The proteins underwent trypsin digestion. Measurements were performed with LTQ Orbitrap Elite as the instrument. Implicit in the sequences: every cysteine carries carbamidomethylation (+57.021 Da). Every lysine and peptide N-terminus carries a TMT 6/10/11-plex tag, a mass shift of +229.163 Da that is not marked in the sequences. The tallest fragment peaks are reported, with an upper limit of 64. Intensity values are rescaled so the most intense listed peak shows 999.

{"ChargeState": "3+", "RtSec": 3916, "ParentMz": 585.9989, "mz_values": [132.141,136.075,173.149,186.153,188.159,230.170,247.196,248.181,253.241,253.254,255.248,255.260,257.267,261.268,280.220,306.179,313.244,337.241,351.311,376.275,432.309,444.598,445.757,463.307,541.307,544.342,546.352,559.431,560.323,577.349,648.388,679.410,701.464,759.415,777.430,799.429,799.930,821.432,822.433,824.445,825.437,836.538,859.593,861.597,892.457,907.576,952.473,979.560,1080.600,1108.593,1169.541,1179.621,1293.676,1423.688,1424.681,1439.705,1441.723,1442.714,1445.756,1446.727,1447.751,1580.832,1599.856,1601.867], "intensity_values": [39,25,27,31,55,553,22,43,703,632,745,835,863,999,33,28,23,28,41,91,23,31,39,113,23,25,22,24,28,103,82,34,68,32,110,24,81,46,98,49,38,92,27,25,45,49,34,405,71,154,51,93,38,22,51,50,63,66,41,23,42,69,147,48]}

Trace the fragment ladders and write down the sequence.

The neutral mass is 1754.975 Da for the 3+ precursor at m/z 585.9989.

Here is the y series, read from the C-terminus and starting from water plus a proton (19.018):
y1 376.275: +357.257 = K(+229.16)
y2 463.307: +87.032 = S
y3 577.349: +114.042 = N
y4 648.388: +71.039 = A
y5 777.430: +129.042 = E
y6 892.457: +115.027 = D
Interval from the last y ion to the full peptide (MH+): 863.53 = an open gap

b-ion series, N-terminus onward, starting at 1.007 (a proton):
b2 701.464: +700.457 = a gap that may be K(+229.16) + N, after taking off the terminal +229.16 (this step gives no order)
b4 979.560: +278.096 = a gap that may be D + Y, or F + M (this step gives no order)
b5 1108.593: +129.033 = E
b7 1293.676: +185.083 = a gap that may be A + N, or G + Q (this step gives no order)
Remaining mass between the last b ion and MH+ - H2O: 444.30 = a gap that may be K(+229.16) + S (this step gives no order)

The complement of y 892.457 lies 163.07 from b 701.464: Y

Combined: {700.457}YDEANSK. These steps give only the mass of each gap.

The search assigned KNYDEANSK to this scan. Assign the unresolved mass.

700.457 = [TMT6plex]-K[TMT6plex]N (calculated 700.464)
Its calculated mass is 1754.977 Da, and the precursor gives 1754.975.

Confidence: high
Fragment assignments:
mz,ion
230.170,whole tag
979.560,b4
1108.593,b5
463.307,y2
777.430,y5
577.349,y3
836.538,a3
376.275,y1
648.388,y4
1080.600,a5
701.464,b2
892.457,y6
1293.676,b7
759.415,y5-18
560.323,y3-17
136.075,imm. Y
559.431,a1